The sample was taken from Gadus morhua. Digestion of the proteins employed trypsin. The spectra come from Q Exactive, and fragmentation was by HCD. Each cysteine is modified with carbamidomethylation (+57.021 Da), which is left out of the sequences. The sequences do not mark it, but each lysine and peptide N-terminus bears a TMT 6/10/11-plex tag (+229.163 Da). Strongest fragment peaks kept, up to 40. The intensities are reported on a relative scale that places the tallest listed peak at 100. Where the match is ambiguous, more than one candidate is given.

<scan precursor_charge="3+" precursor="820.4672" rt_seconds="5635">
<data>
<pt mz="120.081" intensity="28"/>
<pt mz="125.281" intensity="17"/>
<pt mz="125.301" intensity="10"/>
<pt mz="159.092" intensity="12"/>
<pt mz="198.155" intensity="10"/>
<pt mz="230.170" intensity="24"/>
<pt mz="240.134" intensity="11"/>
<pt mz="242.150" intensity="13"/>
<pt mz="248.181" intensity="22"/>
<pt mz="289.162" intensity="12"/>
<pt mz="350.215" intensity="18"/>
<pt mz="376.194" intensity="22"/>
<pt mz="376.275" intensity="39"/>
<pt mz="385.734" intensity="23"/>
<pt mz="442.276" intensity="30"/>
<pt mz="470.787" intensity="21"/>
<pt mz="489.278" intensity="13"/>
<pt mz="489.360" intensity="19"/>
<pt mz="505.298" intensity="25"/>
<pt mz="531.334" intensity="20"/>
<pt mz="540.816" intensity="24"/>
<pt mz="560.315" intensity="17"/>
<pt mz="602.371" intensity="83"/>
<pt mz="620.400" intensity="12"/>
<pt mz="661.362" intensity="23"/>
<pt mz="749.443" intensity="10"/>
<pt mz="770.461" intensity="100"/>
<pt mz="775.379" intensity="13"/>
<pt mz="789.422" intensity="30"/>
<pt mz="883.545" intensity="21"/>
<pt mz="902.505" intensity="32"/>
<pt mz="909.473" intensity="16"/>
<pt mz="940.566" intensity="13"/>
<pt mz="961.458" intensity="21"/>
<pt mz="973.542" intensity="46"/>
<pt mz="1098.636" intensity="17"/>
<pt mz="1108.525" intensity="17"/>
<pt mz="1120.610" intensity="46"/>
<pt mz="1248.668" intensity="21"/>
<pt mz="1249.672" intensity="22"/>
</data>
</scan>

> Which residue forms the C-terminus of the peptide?
Residue: arginine (R).

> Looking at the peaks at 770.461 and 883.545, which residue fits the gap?
gap=113.084; residue=leucine or isoleucine (L/I); residue mass=113.084

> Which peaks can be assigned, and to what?
289.162	y3 +GGR
376.194	y4 +S
489.278	y5 +L
560.315	y6 +A
661.362	y7 +T
789.422	y8 +Q
902.505	y9 +I
973.542	y10 +A
1120.610	y11 +F
1248.668	y12 +Q
531.334	b3 +TVT
602.371	b4 +A
770.461	b6 +PA
883.545	b7 +L
940.566	b8 +G
1098.636	b10 +SA
240.134	internal-APA
242.150	internal-LQ
120.081	imm. F
230.170	intact tag
1249.672	y12 iso1

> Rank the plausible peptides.
TVTAPALGSALQFAIQTALSGGR
Confidence: 0.99

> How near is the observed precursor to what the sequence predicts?
m/z calculated: 820.4655. Resulting error: +2.1 ppm.

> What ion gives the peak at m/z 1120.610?
Assignment for m/z 1120.610: y11, i.e. the last 11 residues (FAIQTALSGGR), charge 1+.